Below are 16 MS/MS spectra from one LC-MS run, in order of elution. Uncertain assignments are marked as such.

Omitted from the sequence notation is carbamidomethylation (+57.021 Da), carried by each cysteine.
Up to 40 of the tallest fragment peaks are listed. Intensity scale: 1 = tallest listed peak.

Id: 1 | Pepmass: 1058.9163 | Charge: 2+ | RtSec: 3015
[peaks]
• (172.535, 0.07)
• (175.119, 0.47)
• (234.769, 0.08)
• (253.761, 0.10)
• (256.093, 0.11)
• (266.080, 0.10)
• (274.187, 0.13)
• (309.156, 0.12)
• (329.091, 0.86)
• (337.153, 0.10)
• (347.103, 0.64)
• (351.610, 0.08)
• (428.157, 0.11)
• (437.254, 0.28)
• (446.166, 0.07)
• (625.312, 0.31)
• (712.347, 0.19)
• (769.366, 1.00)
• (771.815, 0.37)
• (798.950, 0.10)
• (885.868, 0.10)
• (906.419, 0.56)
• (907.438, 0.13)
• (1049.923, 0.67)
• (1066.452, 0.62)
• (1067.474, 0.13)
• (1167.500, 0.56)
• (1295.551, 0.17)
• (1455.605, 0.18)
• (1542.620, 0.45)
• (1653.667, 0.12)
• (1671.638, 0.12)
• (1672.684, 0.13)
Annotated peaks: {"175.119": "y1", "274.187": "y2", "437.254": "y3", "625.312": "y5", "712.347": "y6", "769.366": "y7", "906.419": "y8", "1066.452": "y9", "1167.500": "y10", "1295.551": "y11", "1455.605": "y12", "1542.620": "y13", "771.815": "y13^2+", "1671.638": "y14", "885.868": "y15^2+", "347.103": "b3", "446.166": "b4", "1653.667": "y14-H2O", "329.091": "b3-H2O", "428.157": "b4-H2O", "1049.923": "prec-H2O^2+"}
Ranking:
1. EGCVESCQTCHGSGMYVR, 0.99
Modifications: only the fixed ones; Elemental formula: C82H129N27O31S4; Precursor mass error: -2.4 ppm; Cleavages seen: 14 of 17; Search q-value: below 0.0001

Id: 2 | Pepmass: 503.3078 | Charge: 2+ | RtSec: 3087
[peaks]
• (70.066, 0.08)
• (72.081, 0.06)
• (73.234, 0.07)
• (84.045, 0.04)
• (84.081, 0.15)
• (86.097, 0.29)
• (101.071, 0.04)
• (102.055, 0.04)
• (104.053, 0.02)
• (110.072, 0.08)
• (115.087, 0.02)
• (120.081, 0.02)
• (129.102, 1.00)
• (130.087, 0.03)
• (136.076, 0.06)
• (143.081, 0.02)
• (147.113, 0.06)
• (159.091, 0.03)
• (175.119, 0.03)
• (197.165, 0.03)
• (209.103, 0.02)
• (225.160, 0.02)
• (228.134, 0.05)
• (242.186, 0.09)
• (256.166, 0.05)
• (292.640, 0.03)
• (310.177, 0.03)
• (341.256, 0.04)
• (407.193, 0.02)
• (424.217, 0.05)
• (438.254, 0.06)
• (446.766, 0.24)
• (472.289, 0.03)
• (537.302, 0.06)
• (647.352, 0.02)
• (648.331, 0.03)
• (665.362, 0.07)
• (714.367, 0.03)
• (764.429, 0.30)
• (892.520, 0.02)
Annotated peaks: {"147.113": "y1", "310.177": "y2", "424.217": "y3", "537.302": "y4", "665.362": "y5", "764.429": "y6", "892.520": "y7", "446.766": "y7^2+", "242.186": "b2", "341.256": "b3", "129.102": "y1-H2O", "130.087": "y1-NH3", "407.193": "y3-NH3", "648.331": "y5-NH3", "438.254": "y7-NH3^2+", "225.160": "b2-NH3", "228.134": "internal VQ", "72.081": "imm(V)", "84.045": "imm(Q-NH3)", "84.081": "imm(K-NH3)", "86.097": "imm(L/I)", "101.071": "imm(Q)", "136.076": "imm(Y)"}
Ranking:
1. IKVQINYK, 0.99
Modifications: none; Elemental formula: C47H80N12O12; Precursor mass error: -0.8 ppm; Cleavages seen: 7 of 7; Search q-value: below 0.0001

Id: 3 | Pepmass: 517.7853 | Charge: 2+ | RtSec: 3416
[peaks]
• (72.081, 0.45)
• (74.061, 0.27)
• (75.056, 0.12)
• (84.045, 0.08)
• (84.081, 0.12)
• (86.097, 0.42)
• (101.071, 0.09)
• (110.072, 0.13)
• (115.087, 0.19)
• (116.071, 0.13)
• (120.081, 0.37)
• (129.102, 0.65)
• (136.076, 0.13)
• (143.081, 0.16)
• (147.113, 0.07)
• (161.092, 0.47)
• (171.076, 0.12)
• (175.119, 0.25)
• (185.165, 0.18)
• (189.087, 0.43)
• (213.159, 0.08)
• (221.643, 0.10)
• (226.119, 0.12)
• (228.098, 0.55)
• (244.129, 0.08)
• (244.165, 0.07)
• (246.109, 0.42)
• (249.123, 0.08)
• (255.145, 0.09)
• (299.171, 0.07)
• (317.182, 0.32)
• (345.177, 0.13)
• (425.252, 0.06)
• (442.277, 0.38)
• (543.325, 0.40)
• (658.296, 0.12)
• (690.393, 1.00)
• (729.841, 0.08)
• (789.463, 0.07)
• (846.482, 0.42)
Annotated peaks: {"175.119": "y1", "442.277": "y4", "543.325": "y5", "690.393": "y6", "789.463": "y7", "846.482": "y8", "189.087": "b2", "246.109": "b3", "345.177": "b4", "425.252": "y4-NH3", "171.076": "b2-H2O", "228.098": "b3-H2O", "74.061": "a1", "161.092": "a2", "317.182": "a4", "226.119": "internal SGV-H2O", "244.129": "internal SGV", "249.123": "internal FT", "72.081": "imm(V)", "120.081": "imm(F)"}
Ranking:
1. TSGVFTPVAR, 0.99
Modifications: none; Elemental formula: C46H75N13O14; Precursor mass error: +0.4 ppm; Cleavages seen: 6 of 9; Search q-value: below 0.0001

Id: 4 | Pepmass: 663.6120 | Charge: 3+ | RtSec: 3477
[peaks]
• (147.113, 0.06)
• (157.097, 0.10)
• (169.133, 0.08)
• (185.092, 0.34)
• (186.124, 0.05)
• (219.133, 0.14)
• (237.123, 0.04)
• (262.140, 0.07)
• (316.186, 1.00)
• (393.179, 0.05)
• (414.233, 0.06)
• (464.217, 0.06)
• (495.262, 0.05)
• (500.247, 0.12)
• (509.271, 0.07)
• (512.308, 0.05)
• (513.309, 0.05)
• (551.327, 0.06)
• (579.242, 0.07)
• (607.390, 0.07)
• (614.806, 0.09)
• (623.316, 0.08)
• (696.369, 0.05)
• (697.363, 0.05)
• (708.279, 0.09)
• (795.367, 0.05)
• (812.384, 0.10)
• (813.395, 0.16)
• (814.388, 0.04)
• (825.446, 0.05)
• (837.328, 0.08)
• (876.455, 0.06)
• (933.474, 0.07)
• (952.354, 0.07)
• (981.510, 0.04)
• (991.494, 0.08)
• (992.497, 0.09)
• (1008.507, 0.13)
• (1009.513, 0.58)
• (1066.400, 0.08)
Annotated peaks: {"147.113": "y1", "262.140": "y2", "393.179": "y3", "464.217": "y4", "579.242": "y5", "708.279": "y6", "837.328": "y7", "952.354": "y8", "1066.400": "y9", "186.124": "b2", "414.233": "b4"}
Ranking:
1. GKEVTCFTNDEEDAMDK, 0.99
Modifications: only the fixed ones; Elemental formula: C80H125N21O34S2; Precursor mass error: +0.1 ppm; Cleavages seen: 11 of 16; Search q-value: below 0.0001
Likely co-fragmented peptide: GGKQEPSQPVPSL, charge 2, m/z 662.35; its peaks: y2 219.133, y3 316.186, b5 500.247, y5 512.308, b8 812.384, b10 1008.507

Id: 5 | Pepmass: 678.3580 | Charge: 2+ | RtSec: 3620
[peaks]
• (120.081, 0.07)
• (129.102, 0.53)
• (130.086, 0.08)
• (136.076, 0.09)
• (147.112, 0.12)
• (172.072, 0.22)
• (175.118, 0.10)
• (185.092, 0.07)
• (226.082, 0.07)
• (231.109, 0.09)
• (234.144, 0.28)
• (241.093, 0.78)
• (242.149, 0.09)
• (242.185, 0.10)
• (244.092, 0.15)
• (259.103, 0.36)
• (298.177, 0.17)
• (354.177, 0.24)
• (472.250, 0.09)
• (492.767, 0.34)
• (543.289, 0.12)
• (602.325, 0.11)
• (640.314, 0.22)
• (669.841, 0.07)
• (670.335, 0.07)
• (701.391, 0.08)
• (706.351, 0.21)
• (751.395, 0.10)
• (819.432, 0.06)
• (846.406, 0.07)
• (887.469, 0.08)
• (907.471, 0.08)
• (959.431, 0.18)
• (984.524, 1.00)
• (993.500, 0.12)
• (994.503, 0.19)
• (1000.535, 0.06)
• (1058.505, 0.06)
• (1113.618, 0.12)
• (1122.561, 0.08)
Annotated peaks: {"147.112": "y1", "234.144": "y2", "602.325": "y5", "701.391": "y6", "887.469": "y7", "984.524": "y8", "492.767": "y8^2+", "172.072": "b2", "259.103": "b3", "1122.561": "b10", "129.102": "y1-H2O", "130.086": "y1-NH3", "241.093": "b3-H2O", "354.177": "b4-H2O", "231.109": "a3", "669.841": "prec-NH3^2+", "298.177": "internal SLP"}
Ranking:
1. NGSLPWVRPDSK, 0.99
Modifications: none; Elemental formula: C60H94N18O18; Precursor mass error: +1.5 ppm; Cleavages seen: 8 of 11; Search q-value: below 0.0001

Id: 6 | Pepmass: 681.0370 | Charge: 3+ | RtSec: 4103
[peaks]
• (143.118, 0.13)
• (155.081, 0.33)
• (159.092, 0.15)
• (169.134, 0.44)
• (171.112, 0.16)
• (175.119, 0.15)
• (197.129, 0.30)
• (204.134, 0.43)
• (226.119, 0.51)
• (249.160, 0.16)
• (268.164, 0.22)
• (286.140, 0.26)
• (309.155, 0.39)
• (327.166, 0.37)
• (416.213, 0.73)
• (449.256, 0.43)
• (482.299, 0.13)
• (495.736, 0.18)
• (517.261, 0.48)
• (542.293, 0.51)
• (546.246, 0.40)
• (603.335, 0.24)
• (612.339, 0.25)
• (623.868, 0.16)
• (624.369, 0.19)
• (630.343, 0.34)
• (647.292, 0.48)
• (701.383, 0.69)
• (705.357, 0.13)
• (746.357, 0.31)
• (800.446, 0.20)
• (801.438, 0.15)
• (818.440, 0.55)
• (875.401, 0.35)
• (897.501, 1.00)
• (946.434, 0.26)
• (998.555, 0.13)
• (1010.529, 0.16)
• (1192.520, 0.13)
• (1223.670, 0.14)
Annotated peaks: {"204.134": "y2", "416.213": "y4", "517.261": "y5", "630.343": "y6", "701.383": "y7", "800.446": "y8", "897.501": "y9", "449.256": "y9^2+", "998.555": "y10", "1223.670": "y13", "612.339": "y13^2+", "818.440": "b7", "603.335": "y13-H2O^2+", "249.160": "a2", "143.118": "internal AV-CO", "155.081": "internal PG", "169.134": "internal VP-CO", "171.112": "internal AV", "197.129": "internal VP", "226.119": "internal PGA", "268.164": "internal AVP", "286.140": "internal DAV", "327.166": "internal PGAT", "482.299": "internal PVAIT"}
Ranking:
1. IYKQDAVPGATPVAITPDGK, 0.90
Modifications: none; Elemental formula: C92H149N23O29; Precursor mass error: +0.0 ppm; Cleavages seen: 9 of 19; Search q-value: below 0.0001

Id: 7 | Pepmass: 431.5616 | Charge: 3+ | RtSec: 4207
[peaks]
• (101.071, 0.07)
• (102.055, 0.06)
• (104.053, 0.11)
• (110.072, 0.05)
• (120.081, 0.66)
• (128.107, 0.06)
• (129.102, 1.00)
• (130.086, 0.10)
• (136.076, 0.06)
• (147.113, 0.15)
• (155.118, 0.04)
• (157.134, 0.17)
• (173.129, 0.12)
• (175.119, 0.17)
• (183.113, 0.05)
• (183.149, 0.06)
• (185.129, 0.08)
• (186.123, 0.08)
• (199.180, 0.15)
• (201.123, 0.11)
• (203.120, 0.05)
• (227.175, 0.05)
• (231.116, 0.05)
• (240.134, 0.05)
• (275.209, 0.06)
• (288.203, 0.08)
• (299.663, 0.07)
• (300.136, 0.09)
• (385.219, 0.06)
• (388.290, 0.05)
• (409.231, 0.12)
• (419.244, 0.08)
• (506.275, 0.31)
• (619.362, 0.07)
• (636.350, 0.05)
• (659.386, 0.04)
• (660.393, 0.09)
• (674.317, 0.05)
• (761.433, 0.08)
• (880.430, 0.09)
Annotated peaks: {"175.119": "y1", "288.203": "y2", "419.244": "y3", "506.275": "y4", "619.362": "y5", "674.317": "b6", "129.102": "a2", "102.055": "imm(E)", "104.053": "imm(M)"}
Ranking:
1. VGKEEMLSMIR, 0.99
Modifications: none; Elemental formula: C54H97N15O17S2; Precursor mass error: +0.1 ppm; Cleavages seen: 5 of 10; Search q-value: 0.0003

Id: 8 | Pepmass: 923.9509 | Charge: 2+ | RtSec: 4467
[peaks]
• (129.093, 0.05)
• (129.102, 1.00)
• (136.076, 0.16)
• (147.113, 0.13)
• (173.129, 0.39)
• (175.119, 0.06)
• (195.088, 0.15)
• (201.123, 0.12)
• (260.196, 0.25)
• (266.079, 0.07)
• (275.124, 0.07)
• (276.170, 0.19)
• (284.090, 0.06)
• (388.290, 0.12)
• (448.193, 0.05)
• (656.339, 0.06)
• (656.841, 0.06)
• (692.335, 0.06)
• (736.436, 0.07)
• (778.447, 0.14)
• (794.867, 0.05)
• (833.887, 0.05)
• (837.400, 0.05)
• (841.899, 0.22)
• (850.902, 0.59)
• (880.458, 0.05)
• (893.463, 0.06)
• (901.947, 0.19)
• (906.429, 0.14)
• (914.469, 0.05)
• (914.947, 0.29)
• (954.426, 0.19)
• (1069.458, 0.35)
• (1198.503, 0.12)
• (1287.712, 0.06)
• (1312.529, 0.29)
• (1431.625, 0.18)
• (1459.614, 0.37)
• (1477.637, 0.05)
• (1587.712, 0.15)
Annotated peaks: {"147.113": "y1", "260.196": "y2", "388.290": "y3", "778.447": "y6", "893.463": "y7", "656.339": "y10^2+", "201.123": "b2", "692.335": "b6", "954.426": "b8", "1069.458": "b9", "1198.503": "b10", "1312.529": "b11", "1459.614": "b12", "1587.712": "b13", "850.902": "b14^2+", "129.102": "y1-H2O", "841.899": "b14-H2O^2+", "173.129": "a2", "1431.625": "a12", "914.947": "prec-H2O^2+", "276.170": "internal FK", "136.076": "imm(Y)", "656.841": "y10^2+ 13C"}
Ranking:
1. SIYGDRFDDENFKLK, 0.99
Modifications: none; Elemental formula: C83H123N21O27; Precursor mass error: -1.3 ppm; Cleavages seen: 10 of 14; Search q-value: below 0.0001

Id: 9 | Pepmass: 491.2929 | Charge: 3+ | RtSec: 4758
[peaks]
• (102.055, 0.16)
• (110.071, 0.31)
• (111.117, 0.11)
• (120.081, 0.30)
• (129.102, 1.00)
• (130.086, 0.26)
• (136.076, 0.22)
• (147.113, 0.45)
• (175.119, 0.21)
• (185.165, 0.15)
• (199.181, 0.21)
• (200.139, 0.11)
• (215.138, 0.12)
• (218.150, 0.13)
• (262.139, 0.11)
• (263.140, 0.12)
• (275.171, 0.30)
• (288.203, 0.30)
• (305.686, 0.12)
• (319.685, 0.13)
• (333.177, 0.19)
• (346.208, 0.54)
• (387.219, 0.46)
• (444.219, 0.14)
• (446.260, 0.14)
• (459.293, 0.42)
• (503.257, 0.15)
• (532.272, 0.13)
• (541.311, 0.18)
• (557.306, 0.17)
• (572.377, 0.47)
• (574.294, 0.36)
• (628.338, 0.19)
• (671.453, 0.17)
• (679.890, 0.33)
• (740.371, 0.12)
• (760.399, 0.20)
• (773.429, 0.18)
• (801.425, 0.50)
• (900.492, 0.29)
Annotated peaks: {"147.113": "y1", "218.150": "y2", "275.171": "y3", "346.208": "y4", "459.293": "y5", "572.377": "y6", "679.890": "y13^2+", "541.311": "b5", "319.685": "b6^2+", "801.425": "b7", "900.492": "b8", "129.102": "y1-H2O", "130.086": "y1-NH3", "200.139": "y2-H2O", "773.429": "a7", "263.140": "internal YV", "136.076": "imm(Y)"}
Ranking:
1. LGDRVPYVIIAGAK, 0.99
Modifications: none; Elemental formula: C68H114N18O18; Precursor mass error: +0.7 ppm; Cleavages seen: 10 of 13; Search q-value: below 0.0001

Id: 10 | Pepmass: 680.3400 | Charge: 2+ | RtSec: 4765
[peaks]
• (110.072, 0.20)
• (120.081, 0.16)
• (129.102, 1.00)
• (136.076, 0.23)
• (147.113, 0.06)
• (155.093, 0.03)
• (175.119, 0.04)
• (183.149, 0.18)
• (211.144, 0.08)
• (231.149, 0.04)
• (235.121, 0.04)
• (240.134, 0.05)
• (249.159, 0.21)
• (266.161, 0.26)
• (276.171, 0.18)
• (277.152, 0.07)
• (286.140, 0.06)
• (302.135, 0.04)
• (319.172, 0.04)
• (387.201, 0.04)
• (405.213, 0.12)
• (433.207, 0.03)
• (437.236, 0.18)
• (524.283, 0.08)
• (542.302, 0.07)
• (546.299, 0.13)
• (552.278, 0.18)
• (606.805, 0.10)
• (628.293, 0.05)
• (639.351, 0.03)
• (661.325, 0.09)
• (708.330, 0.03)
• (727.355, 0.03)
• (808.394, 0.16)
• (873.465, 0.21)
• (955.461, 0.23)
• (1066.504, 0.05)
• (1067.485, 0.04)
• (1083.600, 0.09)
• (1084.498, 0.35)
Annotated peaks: {"175.119": "y1", "319.172": "y3", "546.299": "y5", "661.325": "y6", "808.394": "y7", "955.461": "y8", "1084.498": "y9", "606.805": "y10^2+", "276.171": "b2", "405.213": "b3", "552.278": "b4", "1066.504": "y9-H2O", "1067.485": "y9-NH3", "387.201": "b3-H2O", "524.283": "a4", "120.081": "imm(F)"}
Ranking:
1. FKEFFDNLSGR, 0.99
Modifications: none; Elemental formula: C63H90N16O18; Precursor mass error: +2.6 ppm; Cleavages seen: 8 of 10; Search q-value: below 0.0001

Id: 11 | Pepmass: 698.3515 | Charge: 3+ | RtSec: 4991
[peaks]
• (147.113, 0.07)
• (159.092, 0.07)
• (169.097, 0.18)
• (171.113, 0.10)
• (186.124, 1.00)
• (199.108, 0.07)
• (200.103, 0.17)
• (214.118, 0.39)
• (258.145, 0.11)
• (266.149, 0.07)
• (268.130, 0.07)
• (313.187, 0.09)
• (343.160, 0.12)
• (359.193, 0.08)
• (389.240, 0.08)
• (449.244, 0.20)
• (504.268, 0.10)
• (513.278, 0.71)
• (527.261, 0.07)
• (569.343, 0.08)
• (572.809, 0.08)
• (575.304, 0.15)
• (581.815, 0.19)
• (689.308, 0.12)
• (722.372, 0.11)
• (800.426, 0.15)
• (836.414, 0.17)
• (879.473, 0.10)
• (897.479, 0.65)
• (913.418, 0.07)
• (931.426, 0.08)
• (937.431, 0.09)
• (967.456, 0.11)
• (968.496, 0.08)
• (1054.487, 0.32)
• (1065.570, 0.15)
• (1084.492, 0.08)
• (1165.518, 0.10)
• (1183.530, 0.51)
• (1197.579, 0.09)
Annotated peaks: {"513.278": "y5", "800.426": "y8", "897.479": "y9", "449.244": "y9^2+", "1065.570": "y11", "581.815": "y12^2+", "258.145": "b3", "359.193": "b4", "931.426": "b9", "200.103": "y4-NH3^2+", "879.473": "y9-H2O", "572.809": "y12-H2O^2+", "527.261": "b5-H2O", "913.418": "b9-H2O", "266.149": "internal PPA", "159.092": "imm(W)"}
Ranking:
1. SGLTWNQSGPPAPTSVPSGPR, 0.90
Modifications: none; Elemental formula: C91H141N27O30; Precursor mass error: -0.5 ppm; Cleavages seen: 7 of 20; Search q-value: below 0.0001

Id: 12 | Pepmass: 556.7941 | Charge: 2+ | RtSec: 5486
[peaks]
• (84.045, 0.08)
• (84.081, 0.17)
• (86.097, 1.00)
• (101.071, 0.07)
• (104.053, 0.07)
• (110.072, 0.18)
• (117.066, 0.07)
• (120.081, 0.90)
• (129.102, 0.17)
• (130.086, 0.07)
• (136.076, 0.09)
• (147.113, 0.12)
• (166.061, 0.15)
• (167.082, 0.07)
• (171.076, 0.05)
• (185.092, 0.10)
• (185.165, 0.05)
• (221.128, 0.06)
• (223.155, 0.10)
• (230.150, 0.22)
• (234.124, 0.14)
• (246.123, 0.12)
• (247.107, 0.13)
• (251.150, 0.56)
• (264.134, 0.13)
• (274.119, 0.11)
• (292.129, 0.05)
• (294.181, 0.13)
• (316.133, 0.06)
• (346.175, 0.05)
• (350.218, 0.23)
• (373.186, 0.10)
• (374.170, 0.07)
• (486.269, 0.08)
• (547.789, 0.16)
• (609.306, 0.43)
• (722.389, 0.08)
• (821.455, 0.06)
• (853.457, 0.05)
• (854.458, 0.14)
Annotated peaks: {"147.113": "y1", "294.181": "y2", "609.306": "y5", "722.389": "y6", "821.455": "y7", "292.129": "b2", "129.102": "y1-H2O", "130.086": "y1-NH3", "274.119": "b2-H2O", "373.186": "b3-H2O", "374.170": "b3-NH3", "486.269": "b4-H2O", "101.071": "a1", "264.134": "a2", "547.789": "prec-H2O^2+", "167.082": "internal PS-H2O", "185.092": "internal PS", "316.133": "internal PSM", "84.045": "imm(Q-NH3)", "84.081": "imm(K-NH3)", "86.097": "imm(L/I)", "104.053": "imm(M)", "120.081": "imm(F)", "136.076": "imm(Y)"}
Ranking:
1. QYVIPSMFK, 0.99
Modifications: none; Elemental formula: C53H81N11O13S; Precursor mass error: +0.0 ppm; Cleavages seen: 5 of 8; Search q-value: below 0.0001

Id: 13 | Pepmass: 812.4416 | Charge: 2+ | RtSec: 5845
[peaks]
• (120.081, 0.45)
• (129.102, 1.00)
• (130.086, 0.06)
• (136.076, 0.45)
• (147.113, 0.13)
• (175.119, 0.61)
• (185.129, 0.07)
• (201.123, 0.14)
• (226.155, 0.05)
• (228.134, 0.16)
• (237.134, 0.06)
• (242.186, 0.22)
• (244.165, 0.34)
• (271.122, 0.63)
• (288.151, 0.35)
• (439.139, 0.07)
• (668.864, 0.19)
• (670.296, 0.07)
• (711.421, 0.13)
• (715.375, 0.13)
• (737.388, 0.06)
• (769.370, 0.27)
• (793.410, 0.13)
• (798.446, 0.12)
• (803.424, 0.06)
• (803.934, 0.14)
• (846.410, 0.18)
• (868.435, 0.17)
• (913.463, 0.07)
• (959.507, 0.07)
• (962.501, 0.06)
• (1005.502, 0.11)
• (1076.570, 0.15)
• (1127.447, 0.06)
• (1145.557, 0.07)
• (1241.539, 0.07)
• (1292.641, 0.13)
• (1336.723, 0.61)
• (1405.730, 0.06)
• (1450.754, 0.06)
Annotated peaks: {"175.119": "y1", "711.421": "y5", "1336.723": "y12", "668.864": "y12^2+", "288.151": "b2", "913.463": "b9", "271.122": "b2-NH3", "803.424": "prec-H2O^2+", "803.934": "prec-NH3^2+", "201.123": "internal SI", "120.081": "imm(F)", "136.076": "imm(Y)"}
Ranking:
1. MRPGAASIEFYLLR, 0.30
2. MRPGAASLEFYLLR, 0.30
Mass alone cannot separate the I and L versions.

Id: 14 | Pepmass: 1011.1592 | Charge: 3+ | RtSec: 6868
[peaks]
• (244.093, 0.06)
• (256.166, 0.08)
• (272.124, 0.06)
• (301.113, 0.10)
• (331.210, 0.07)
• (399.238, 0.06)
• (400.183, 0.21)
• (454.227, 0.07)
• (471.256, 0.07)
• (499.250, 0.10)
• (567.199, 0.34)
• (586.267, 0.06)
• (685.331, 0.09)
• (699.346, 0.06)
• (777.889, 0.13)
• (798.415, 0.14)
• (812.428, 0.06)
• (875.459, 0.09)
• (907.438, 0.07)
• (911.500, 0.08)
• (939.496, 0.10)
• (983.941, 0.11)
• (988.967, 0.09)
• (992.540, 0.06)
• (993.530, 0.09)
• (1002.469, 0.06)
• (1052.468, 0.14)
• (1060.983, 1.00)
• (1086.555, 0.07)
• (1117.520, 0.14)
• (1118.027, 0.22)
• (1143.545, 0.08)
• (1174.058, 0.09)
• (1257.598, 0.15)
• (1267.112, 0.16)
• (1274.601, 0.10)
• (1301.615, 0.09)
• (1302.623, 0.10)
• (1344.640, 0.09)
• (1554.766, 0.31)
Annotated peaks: {"331.210": "y3", "875.459": "y7", "1143.545": "y9", "1257.598": "y10", "1554.766": "y13", "777.889": "y13^2+", "983.941": "y16^2+", "1060.983": "y18^2+", "1117.520": "y19^2+", "1174.058": "y20^2+", "1267.112": "y21^2+", "272.124": "b3", "400.183": "b4", "499.250": "b5", "685.331": "b6", "798.415": "b7", "911.500": "b8", "1052.468": "y18-NH3^2+", "1344.640": "b12-H2O", "471.256": "a5", "244.093": "internal DQ", "301.113": "internal GDQ", "399.238": "internal VWL", "567.199": "internal PGHCD", "1118.027": "y19^2+ 13C"}
Ranking:
1. VGDQVWLIPGHCDPTVNMHNWMLGVR, 0.90
Modifications: only the fixed ones; Elemental formula: C134H203N39O36S3; Precursor mass error: +4.7 ppm; Cleavages seen: 12 of 25; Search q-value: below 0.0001

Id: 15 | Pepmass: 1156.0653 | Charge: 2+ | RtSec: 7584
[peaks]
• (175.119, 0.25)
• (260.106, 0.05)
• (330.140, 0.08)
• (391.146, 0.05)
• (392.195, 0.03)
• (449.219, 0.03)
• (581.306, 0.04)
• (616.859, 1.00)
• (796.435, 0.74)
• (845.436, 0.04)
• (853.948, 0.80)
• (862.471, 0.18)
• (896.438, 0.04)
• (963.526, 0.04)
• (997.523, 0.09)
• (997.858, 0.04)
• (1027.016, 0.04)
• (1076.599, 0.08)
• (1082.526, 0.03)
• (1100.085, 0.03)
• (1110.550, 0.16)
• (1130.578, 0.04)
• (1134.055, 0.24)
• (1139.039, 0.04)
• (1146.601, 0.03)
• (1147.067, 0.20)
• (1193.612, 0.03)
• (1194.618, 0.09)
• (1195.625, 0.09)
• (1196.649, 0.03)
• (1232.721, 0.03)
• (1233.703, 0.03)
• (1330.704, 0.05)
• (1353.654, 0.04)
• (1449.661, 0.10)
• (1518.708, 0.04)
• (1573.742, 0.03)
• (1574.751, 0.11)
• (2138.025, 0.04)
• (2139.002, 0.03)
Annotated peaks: {"175.119": "y1", "581.306": "y5", "862.471": "y8", "963.526": "y9", "1076.599": "y10", "1232.721": "y11", "616.859": "y11^2+", "796.435": "y14^2+", "853.948": "y15^2+", "260.106": "b2", "391.146": "b3", "1449.661": "b12", "392.195": "y3-NH3", "1330.704": "y12-NH3", "1147.067": "prec-H2O^2+"}
Ranking:
1. VCMVDDMLDRLTPLATAYAR, 0.99
Modifications: only the fixed ones; Elemental formula: C98H163N27O31S3; Precursor mass error: -0.4 ppm; Cleavages seen: 10 of 19; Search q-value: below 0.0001

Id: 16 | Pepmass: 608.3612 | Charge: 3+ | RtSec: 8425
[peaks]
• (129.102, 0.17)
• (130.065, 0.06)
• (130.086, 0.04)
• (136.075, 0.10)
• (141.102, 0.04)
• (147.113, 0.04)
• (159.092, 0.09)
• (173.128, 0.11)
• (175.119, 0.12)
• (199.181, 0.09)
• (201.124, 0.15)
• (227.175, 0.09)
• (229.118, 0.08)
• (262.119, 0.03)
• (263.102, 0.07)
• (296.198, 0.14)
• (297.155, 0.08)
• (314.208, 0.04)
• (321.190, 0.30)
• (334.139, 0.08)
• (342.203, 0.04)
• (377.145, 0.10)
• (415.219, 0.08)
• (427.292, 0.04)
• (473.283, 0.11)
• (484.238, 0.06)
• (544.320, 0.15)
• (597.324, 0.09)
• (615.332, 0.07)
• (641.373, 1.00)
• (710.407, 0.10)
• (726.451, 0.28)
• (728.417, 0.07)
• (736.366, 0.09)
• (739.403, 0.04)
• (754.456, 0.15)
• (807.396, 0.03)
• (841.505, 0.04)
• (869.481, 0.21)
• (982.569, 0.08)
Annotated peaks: {"175.119": "y1", "473.283": "y4", "544.320": "y5", "641.373": "y6", "321.190": "y6^2+", "754.456": "y7", "869.481": "y8", "982.569": "y9", "201.124": "b2", "314.208": "b3", "427.292": "b4", "728.417": "b7", "841.505": "b8", "296.198": "b3-H2O", "710.407": "b7-H2O", "173.128": "a2", "199.181": "internal LI-CO", "227.175": "internal LI", "229.118": "internal LD", "297.155": "internal PAQ", "342.203": "internal LLD", "415.219": "internal ISDV"}
Ranking:
1. LSLISDVLLDLPAQAVR, 0.99
Modifications: none; Elemental formula: C82H143N21O25; Precursor mass error: +2.9 ppm; Cleavages seen: 11 of 16; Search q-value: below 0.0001

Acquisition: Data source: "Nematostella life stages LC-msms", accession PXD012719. The sample originates from Nematostella vectensis. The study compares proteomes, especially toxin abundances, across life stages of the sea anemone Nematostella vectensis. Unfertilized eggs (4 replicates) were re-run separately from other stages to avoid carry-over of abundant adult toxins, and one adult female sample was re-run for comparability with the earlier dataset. Enzyme: trypsin. Fragmentation was carried out by HCD, with Q Exactive as the instrument.